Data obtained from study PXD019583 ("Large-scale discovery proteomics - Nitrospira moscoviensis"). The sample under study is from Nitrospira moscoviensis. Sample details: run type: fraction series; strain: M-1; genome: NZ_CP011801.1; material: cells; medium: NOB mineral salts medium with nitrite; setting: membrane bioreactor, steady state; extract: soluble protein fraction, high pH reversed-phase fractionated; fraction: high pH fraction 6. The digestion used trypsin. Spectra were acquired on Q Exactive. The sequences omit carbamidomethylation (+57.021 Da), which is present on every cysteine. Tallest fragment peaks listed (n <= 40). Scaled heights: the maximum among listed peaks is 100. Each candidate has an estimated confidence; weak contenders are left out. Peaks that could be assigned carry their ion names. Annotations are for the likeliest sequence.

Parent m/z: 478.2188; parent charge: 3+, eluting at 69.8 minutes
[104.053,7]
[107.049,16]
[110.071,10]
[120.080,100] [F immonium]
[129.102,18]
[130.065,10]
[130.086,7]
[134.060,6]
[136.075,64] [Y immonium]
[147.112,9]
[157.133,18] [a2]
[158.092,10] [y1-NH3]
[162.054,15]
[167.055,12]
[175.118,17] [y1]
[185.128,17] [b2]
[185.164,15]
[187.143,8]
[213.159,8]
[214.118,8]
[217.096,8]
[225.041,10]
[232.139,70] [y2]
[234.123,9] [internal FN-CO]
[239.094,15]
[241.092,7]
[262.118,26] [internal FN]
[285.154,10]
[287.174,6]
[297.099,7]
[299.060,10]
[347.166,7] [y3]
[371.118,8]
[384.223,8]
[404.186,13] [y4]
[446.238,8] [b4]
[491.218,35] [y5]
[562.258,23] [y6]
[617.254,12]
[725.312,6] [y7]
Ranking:
1. LAFNFDYASGDGR (prob. 0.99)
Molecular formula: C64H89N17O21 | Calculated mass: 1431.6419 Da | Precursor mass error: -5.1 ppm | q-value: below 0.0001 | Protein match: Alginate export domain-containing protein (NITMOv2_4425, A0A0K2GIM6) | Residues: 410-422 | Order taken from the database: L1-A2, F3-N4, F5-D6